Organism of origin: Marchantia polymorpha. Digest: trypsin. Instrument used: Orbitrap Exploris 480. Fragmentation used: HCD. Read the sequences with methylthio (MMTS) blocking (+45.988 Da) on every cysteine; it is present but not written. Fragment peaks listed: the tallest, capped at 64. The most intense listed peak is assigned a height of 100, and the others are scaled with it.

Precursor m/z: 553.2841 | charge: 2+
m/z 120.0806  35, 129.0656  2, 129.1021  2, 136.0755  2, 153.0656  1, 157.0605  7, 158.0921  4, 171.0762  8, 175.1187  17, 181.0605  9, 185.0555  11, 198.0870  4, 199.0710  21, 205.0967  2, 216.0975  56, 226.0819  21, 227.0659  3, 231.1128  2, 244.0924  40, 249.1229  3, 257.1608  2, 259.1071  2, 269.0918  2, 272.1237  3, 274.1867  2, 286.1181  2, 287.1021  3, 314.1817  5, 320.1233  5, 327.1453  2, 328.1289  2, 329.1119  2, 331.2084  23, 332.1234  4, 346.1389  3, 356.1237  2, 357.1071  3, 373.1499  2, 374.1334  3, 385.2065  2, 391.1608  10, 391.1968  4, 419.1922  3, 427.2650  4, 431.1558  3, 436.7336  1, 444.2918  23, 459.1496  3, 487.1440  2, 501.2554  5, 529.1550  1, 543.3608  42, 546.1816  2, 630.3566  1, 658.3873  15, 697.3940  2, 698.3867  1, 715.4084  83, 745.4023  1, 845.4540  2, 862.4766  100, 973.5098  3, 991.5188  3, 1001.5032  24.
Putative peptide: NEFGDVIGVR - confident, 99%
Explained intensity: 79%; Bond coverage: 9 of 9; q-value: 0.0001; Protein: Chlorophyll a-b binding protein, chloroplastic (AXG93_2284s1010, A0A176VRB8); Position in protein: 121-130; Organism: Marchantia polymorpha; Measured neutral mass: 1104.554 Da; Residues the ladder does not order: none
Peak assignments:
* 120.0806 = imm F
* 158.0921 = y1-NH3
* 175.1187 = y1
* 205.0967 = FG internal
* 216.0975 = a2
* 226.0819 = b2-H2O
* 227.0659 = b2-NH3
* 244.0924 = b2
* 257.1608 = y2-NH3
* 272.1237 = GDV internal
* 274.1867 = y2
* 314.1817 = y3-NH3
* 320.1233 = FGD internal
* 331.2084 = y3
* 373.1499 = b3-H2O
* 374.1334 = b3-NH3
* 385.2065 = GDVI internal
* 391.1608 = b3
* 419.1922 = FGDV internal
* 427.2650 = y4-NH3
* 431.1558 = b4-NH3
* 444.2918 = y4
* 543.3608 = y5
* 546.1816 = b5-NH3
* 658.3873 = y6
* 697.3940 = y7-H2O
* 698.3867 = y7-NH3
* 715.4084 = y7
* 845.4540 = y8-NH3
* 862.4766 = y8
* 973.5098 = y9-H2O
* 991.5188 = y9